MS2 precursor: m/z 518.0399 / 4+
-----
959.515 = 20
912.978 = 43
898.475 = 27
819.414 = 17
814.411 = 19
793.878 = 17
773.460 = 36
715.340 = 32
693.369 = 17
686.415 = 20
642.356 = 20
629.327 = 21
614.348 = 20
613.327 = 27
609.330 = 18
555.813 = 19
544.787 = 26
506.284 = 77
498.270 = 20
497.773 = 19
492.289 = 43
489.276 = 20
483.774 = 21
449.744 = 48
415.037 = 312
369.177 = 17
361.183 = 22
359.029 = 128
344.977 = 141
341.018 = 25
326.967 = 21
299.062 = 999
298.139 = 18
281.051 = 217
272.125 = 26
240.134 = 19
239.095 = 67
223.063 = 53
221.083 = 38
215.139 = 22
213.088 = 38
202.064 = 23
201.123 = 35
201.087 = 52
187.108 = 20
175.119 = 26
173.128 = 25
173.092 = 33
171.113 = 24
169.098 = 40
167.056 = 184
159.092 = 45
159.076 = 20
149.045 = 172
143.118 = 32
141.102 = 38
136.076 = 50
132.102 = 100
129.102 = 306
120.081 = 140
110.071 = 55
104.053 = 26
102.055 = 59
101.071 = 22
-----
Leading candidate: GRKVAEQELVDASERVGLL
Confidence: probable
Modifications: none
Formula: C88H153N27O30
Theoretical neutral mass: 2068.1277 Da
Mass error: +1.4 ppm
Share of listed intensity explained: 13%
Bond coverage: 8 of 18
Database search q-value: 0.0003
Precursor neutral mass: 2068.130 Da
Stretches of unproven order: G1-E8, E14-G17
Ion assignments:
  101.071 Imm-Q
  102.055 Imm-E
  132.102 y1
  449.744 b8^2
  497.773 b9-NH3^2
  498.270 b9-NH3^2 13C
  506.284 b9^2
  555.813 b10^2
  613.327 b11^2
  642.356 y12-NH3^2
  686.415 y6
  773.460 y7
  898.475 b8
  912.978 b17^2
  959.515 y9

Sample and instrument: Species of origin: Siniperca chuatsi. Sample details: material: fermented fish (Chouguiyu); treatment: spontaneous fermentation; time: 8 days fermentation; extract: peptide extract (0.01 M HCl, ethanol deproteinised). Take into account that no protease digestion was applied to these peptides. Instrument: Q Exactive HF (fragmentation by HCD).